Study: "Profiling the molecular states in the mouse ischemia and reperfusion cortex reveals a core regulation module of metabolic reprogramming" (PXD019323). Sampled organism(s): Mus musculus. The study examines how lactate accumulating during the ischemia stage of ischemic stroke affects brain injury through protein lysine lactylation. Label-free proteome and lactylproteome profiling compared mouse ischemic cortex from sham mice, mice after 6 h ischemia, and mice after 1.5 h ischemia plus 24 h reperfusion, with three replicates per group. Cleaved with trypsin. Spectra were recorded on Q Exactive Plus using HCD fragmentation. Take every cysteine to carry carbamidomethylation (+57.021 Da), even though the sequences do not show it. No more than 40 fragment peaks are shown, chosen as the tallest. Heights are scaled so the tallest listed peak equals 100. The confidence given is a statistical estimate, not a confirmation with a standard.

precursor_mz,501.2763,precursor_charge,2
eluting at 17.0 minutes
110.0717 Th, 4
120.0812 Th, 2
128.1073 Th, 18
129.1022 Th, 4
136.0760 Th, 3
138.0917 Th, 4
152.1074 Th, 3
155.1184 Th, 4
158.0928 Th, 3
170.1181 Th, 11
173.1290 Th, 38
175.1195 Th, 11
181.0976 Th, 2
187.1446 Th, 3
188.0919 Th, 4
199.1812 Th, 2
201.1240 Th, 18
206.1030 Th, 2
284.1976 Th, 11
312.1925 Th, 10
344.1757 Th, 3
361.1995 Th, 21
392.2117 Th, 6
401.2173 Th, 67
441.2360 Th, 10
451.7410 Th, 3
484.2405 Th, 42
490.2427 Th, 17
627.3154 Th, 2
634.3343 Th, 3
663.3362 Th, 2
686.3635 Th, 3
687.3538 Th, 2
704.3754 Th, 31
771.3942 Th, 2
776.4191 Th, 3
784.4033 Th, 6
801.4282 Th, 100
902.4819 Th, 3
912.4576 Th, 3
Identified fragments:
y5+	801.4282
y5++	401.2173
a2+	173.1290
y4+	704.3754
y2+	361.1995
b2+	201.1240
y3+	490.2427
y1+	175.1195
int(PK(+86.04)-CO)	284.1976
int(PK(+86.04)E)	441.2360
int(PK(+86.04))	312.1925
y5-NH3+	784.4033
y5-H2O++	392.2117
y2-NH3+	344.1757
y6+	902.4819
y1-NH3+	158.0928
y4-H2O+	686.3635
y6++	451.7410
y4-NH3+	687.3538
int(PK(+86.04)EW)	627.3154
Best match: VTPK(+86.04)EWR
Est. probability: 0.90
Other possibilities: none in contention
PTMs: hydroxyisobutyrylation on K4
Chemical formula: C46H72N12O13
Share of listed intensity explained: 75%
Bond coverage: 6 of 6
Organism: Mus musculus
Neutral mass: 1000.538 Da
Stretches of unproven order: none